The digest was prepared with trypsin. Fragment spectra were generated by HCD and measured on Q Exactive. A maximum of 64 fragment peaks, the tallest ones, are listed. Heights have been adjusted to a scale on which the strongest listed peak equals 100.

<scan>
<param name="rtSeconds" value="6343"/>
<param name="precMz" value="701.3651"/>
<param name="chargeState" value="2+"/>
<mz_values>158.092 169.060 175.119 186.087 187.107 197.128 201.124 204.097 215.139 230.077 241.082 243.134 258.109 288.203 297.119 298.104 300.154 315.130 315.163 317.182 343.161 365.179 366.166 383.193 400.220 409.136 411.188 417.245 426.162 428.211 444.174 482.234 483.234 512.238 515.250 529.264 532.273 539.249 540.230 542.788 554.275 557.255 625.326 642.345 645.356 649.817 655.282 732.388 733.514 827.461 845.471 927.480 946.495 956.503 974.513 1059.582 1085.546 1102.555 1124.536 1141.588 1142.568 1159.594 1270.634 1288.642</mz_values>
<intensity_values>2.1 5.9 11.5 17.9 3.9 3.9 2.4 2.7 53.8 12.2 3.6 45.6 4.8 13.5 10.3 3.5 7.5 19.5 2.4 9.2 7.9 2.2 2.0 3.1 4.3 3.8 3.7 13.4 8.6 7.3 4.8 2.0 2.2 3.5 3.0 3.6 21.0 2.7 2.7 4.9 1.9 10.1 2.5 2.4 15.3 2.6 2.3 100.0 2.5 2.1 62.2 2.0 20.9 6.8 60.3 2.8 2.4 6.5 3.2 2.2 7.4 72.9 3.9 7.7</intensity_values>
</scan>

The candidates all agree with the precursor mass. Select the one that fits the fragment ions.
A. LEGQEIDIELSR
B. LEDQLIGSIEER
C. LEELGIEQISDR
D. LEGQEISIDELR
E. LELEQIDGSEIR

Final answer: D, LEGQEISIDELR.

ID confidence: near certain
Fragment matches:
- 175.119: y1
- 288.203: y2
- 417.245: y3
- 532.273: y4
- 645.356: y5
- 732.388: y6
- 845.471: y7
- 974.513: y8
- 1159.594: y10
- 1288.642: y11
- 243.134: b2
- 300.154: b3
- 428.211: b4
- 557.255: b5
- 158.092: y1-NH3
- 400.220: y3-NH3
- 515.250: y4-NH3
- 827.461: y7-H2O
- 956.503: y8-H2O
- 1085.546: y9-NH3
- 542.788: y9-H2O^2
- 1141.588: y10-H2O
- 1142.568: y10-NH3
- 1270.634: y11-H2O
- 411.188: b4-NH3
- 539.249: b5-H2O
- 540.230: b5-NH3
- 215.139: a2
- 529.264: a5
- 186.087: int(GQ)
- 201.124: int(IS)
- 258.109: int(QE)
- 297.119: int(EGQ-H2O)
- 315.130: int(EGQ)
- 444.174: int(EGQE)